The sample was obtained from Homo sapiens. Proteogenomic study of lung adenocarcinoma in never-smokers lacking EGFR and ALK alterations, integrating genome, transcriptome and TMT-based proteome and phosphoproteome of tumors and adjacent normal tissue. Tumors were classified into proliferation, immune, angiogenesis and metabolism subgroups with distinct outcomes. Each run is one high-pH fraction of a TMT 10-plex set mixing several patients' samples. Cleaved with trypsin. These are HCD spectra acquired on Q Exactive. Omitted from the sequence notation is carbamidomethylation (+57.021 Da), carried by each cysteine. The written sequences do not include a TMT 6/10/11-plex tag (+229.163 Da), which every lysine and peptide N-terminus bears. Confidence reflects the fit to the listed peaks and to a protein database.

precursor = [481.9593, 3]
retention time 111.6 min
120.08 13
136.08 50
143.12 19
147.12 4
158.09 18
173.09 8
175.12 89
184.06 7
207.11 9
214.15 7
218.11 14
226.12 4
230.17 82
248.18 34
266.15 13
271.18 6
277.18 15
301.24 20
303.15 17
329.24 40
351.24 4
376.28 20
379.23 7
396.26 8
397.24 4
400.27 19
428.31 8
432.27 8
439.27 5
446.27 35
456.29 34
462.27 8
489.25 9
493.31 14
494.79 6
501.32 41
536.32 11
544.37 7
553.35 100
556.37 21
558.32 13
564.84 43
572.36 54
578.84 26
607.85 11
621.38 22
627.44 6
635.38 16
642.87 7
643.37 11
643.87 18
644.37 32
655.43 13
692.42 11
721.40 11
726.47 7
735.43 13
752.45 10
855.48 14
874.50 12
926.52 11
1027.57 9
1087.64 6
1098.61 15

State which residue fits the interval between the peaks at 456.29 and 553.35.
The interval measures 97.06 and matches proline (P), residue mass 97.05.

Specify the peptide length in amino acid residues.
11 residues.

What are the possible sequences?
- VATAYRPPALR: confident

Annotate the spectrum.
immonium Y 136.08; y_1-NH3 158.09; internal AT 173.09; y_1 175.12; intact tag 230.17; internal PPA 266.15; y_2-NH3 271.18; y_5²⁺ 277.18; a_1 301.24; b_1 329.24; internal PPAL 379.23; b_2 400.27; y_4-NH3 439.27; b_6²⁺ 446.27; y_4 456.29; b_7²⁺ 494.79; b_3 501.32; y_5-NH3 536.32; a_4 544.37; y_5 553.35; y_10²⁺ 558.32; b_4 572.36; b_9²⁺ 578.84; b_10²⁺ 635.38; y_6-NH3 692.42; b_5 735.43; y_7-NH3 855.48; b_6-NH3 874.50; y_8-NH3 926.52; y_9-NH3 1027.57; y_10-NH3 1098.61

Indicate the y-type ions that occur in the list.
y1, y4, y5 and y10.

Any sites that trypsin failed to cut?
It has none.

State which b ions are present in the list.
b1, b2, b3, b4, b5, b6, b7, b9 and b10.

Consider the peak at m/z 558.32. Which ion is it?
m/z 558.32 is y_10²⁺: the last 10 residues (ATAYRPPALR), charge 2+.